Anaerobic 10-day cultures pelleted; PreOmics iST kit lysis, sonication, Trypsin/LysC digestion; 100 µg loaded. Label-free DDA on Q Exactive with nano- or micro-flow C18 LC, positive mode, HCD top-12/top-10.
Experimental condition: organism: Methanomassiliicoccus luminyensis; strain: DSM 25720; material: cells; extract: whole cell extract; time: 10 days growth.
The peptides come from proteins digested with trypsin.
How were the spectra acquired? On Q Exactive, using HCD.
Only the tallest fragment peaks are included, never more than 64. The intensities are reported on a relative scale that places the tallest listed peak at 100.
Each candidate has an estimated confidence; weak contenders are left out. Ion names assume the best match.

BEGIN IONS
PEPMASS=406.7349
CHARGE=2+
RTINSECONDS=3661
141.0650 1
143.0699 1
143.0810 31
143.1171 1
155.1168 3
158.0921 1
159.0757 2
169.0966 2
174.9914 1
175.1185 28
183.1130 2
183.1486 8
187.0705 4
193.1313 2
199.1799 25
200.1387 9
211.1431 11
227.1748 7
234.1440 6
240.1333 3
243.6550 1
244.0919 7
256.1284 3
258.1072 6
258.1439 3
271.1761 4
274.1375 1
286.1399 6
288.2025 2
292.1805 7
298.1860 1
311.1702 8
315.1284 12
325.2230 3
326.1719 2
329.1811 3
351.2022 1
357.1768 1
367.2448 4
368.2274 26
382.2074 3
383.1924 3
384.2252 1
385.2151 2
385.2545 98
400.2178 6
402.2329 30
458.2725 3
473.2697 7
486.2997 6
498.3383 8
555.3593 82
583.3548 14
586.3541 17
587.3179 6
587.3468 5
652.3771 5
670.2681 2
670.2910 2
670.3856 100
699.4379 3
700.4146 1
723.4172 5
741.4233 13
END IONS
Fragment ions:
175.1185: y1+ +R
288.2025: y2+ +I
385.2545: y3+ +P
498.3383: y4+ +I
555.3593: y5+ +G
258.1072: b2+ +QE
315.1284: b3+ +G
158.0921: y1-NH3+
271.1761: y2-NH3+
367.2448: y3-H2O+
368.2274: y3-NH3+
Call: QEGIPIR (prob. 0.98)
Modifications: none
Molecular formula: C35H61N11O11
Precursor error: +0.1 ppm
Stretches of unproven order: Q1-E2